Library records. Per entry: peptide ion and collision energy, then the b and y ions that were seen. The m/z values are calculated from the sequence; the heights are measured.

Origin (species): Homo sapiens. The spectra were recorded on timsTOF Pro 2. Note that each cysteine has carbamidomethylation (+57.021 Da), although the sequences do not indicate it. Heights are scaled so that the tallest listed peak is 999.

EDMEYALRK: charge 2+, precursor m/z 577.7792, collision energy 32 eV
245.077 174 b2
303.214 82 y2
376.117 747 b3
416.298 590 y3
487.335 280 y4
505.160 300 b4
650.398 719 y5
739.260 396 b6
779.441 999 y6
910.482 740 y7
1008.445 348 b8
1025.508 327 y8

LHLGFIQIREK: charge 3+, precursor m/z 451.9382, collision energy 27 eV
251.150 364 b2
364.234 216 b3
393.745 197 y6++
421.256 165 b4
432.257 167 y3
467.279 125 y7++
495.790 192 y8++
545.341 170 y4
552.332 247 y9++
568.324 597 b5
620.862 190 y10++
673.399 999 y5
681.408 154 b6
786.483 316 y6
809.467 87 b7
933.552 57 y7
990.573 251 y8
1103.657 106 y9

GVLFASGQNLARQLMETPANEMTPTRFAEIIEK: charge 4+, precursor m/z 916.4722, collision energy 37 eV
270.181 871 b3
417.250 799 b4
488.287 408 b5
502.324 751 y4
671.865 767 b13++
728.407 631 b14++
858.448 967 b16++
908.972 999 b17++
923.972 791 y16++
974.496 527 y17++
993.017 480 b19++
1104.537 783 y19++
1161.079 519 y20++
1214.664 496 b12
1225.109 519 y21++

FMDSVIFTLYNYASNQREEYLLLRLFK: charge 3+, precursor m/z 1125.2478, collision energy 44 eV
394.143 509 b3
481.175 619 b4
580.244 999 b5
693.328 545 b6
940.523 545 y15++
1079.076 466 y17++
1160.608 496 y18++
1267.674 680 y20++
1341.208 650 y21++
1397.750 55 y22++

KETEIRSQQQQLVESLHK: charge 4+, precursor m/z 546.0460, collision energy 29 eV
284.172 348 y2
307.169 285 y5++
379.214 519 b6++
422.730 425 b7++
484.288 223 y4
486.759 143 b8++
488.235 197 b4
550.788 714 b9++
601.319 134 b5
613.330 642 y5
614.818 451 b10++
678.847 999 b11++
712.399 534 y6
712.878 371 y12++
735.389 397 b12++
757.420 245 b6
784.923 231 b13++
825.483 248 y7
953.541 151 y8
972.511 126 b8
1100.569 174 b9
1228.628 29 b10

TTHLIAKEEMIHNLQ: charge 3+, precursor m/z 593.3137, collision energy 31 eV
260.160 640 y2
340.162 823 b3
374.203 923 y3
447.756 640 b8++
453.246 427 b4
511.262 640 y4
512.277 366 b9++
566.330 633 b5
571.287 442 y9++
577.797 923 b10++
606.806 305 y10++
624.346 739 y5
634.339 320 b11++
637.367 465 b6
702.869 755 b12++
719.890 374 y12++
755.387 549 y6
759.890 808 b13++
788.419 877 y13++
816.432 999 b14++
1013.472 145 y8
1023.547 473 b9
1212.604 679 y10
1267.672 351 b11
1325.688 412 y11

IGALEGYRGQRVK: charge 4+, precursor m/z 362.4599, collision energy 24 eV
453.767 641 y7++
482.278 842 y8++
484.277 708 b5
546.799 999 y9++
587.362 447 y5
603.341 984 y10++
1092.591 567 y9

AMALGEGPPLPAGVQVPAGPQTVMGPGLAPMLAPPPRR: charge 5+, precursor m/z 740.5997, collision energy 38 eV
347.211 999 y6++
727.344 528 b8

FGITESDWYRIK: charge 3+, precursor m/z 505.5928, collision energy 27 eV
260.197 243 y2
318.181 383 b3
383.224 919 y5++
416.298 630 y3
440.737 677 y6++
484.253 495 y7++
548.775 509 y8++
579.361 369 y4
599.299 999 y9++
655.841 588 y10++
684.351 570 y11++
765.441 345 y5
880.468 285 y6
967.500 663 y7
1096.542 364 y8
1197.590 47 y9
1255.574 439 b10

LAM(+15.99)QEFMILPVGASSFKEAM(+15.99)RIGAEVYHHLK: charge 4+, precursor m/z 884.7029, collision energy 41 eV
332.164 362 b3
349.193 751 y5++
460.222 228 b4
527.277 502 y9++
589.265 833 b5
697.378 336 y5
736.333 305 b6
835.428 461 y14++
867.374 497 b7
899.475 492 y15++
980.458 492 b8
1093.542 430 b9
1095.560 191 y19++
1222.131 999 y22++
1335.215 362 y24++
1346.685 528 b12
1370.679 259 b25++
1400.735 197 y25++

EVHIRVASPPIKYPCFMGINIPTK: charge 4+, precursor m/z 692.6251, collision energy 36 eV
318.185 564 b5++
345.213 999 y3
366.177 435 b3
446.754 516 b8++
458.297 469 y4
572.340 220 y5
635.362 339 b5
639.323 598 y11++
664.396 507 b12++
742.446 526 y7
784.902 837 y13++
805.468 459 b7
873.486 268 y8
874.469 516 b15++
889.970 411 y15++
892.500 335 b8
938.497 659 y16++
948.003 172 b16++
982.013 707 y17++
1020.555 301 y9
1042.034 483 b18++
1155.598 134 b20++
1180.585 277 y10
1199.690 53 b11
1277.638 182 y11
1327.784 124 b12

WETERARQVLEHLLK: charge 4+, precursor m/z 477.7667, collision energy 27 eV
373.281 626 y3
510.340 464 y4
639.382 774 y5
699.860 999 b11++
752.466 295 y6
768.389 520 b12++
1135.695 492 y9
1269.670 422 b10

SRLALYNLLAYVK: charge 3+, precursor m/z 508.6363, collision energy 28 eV
480.282 584 y4
541.346 999 b5
593.366 297 y5
704.409 500 b6
818.452 151 b7
820.493 372 y7